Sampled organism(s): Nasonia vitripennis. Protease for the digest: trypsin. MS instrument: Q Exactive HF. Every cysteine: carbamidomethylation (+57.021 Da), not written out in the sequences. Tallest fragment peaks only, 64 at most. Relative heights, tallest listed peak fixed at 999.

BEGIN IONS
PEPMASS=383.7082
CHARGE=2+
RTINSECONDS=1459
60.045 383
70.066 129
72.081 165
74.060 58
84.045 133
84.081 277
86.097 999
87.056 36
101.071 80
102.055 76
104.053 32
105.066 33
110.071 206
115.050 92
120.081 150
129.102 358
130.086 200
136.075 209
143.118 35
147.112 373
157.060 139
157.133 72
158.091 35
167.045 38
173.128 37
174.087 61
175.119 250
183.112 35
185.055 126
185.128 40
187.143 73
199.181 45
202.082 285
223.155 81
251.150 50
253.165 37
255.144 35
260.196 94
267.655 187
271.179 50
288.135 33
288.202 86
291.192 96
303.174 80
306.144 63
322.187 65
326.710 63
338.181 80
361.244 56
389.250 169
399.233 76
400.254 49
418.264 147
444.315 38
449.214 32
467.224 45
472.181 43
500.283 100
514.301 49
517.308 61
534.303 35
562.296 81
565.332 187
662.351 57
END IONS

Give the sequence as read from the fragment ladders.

The 2+ precursor ion, m/z 383.7082, has neutral mass 765.402 Da.

For the y series, read from the C-terminus and start from water plus a proton (19.018):
y1 147.112: +128.094 = K
y2 260.196: +113.084 = L/I
y3 361.244: +101.048 = T
y4 418.264: +57.020 = G
y5 565.332: +147.068 = F
Intact peptide (MH+) less the final y ion: 201.08 = a gap (could be N + S, in either order)

So far the sequence reads <gap 201.08>FGTLK, with masses in place of the unread parts. Each L may be isoleucine.

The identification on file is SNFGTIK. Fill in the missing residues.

- SN: calculated 201.075, observed 201.08
Whole peptide: calculated 765.402 Da, measured 765.402.

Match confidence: 0.99
Assignments:
147.11: y1
260.20: y2
361.24: y3
418.26: y4
565.33: y5
202.08: b2
129.10: y1-18
130.09: y1-17
400.25: y4-18
662.35: y6-17
185.06: b2-17
60.05: a1
174.09: a2
288.14: int FGT-18
306.14: int FGT
74.06: immonium T
84.08: immonium K-17
86.10: immonium L/I
87.06: immonium N
120.08: immonium F
Further peaks fit a co-eluting peptide: LREYAQTLR (3+), giving y1 175.12, y2 288.20, y3 389.25, b3 399.23, y4 517.31, b4 562.30